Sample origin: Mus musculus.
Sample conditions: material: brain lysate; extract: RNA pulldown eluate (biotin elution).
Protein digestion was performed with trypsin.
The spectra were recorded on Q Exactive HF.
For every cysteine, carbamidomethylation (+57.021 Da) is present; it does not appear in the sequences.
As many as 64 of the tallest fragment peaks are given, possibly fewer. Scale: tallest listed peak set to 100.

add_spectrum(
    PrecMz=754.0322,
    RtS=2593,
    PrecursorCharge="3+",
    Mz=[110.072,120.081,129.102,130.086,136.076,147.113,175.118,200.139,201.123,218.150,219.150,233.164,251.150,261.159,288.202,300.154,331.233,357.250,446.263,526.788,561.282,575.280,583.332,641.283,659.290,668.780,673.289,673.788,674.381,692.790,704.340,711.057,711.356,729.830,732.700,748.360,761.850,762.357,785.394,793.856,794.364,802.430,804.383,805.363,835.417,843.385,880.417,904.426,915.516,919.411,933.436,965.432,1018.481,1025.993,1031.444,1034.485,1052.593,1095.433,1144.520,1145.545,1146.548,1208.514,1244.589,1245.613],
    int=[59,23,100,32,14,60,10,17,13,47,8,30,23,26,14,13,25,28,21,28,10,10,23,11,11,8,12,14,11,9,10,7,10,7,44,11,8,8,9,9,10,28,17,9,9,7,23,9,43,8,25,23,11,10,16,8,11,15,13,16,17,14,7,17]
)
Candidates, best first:
  KAM(ox)EVEM(ox)EDLHLQIDDIAK 99%
Mass error: -0.7 ppm; Matched intensity: 62%; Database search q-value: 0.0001; Organism: Mus musculus; Precursor neutral mass: 2259.075 Da; Order not fixed by the main ion series: K1-A2, M3-V5, E6-D9
Interpreted peaks: y_1 +K at 147.11, y_2 +A at 218.15, y_3 +I at 331.23, y_4 +D at 446.26, y_5 +D at 561.28, y_6 +I at 674.38, y_7 +Q at 802.43, y_8 +L at 915.52, y_9++ +H at 526.79, y_10++ +L at 583.33, b_2 +KA at 200.14, b_5 +M(ox)EV at 575.28, b_9 at 1095.43, b_10 +L at 1208.51, b_11++ +H at 673.29, b_12++ +L at 729.83, b_13++ +Q at 793.86, b_16++ +IDD at 965.43, y_1-H2O at 129.10, y_1-NH3 at 130.09, y_2-NH3 at 201.12, y_7-NH3 at 785.39, b_10-CH4SO at 1144.52, prec-CH4SO+++ at 732.70, prec-NH3+++ at 748.36, int LH at 251.15, int DIA at 300.15, immonium H at 110.07, b_11++ 13C at 673.79, b_13++ 13C at 794.36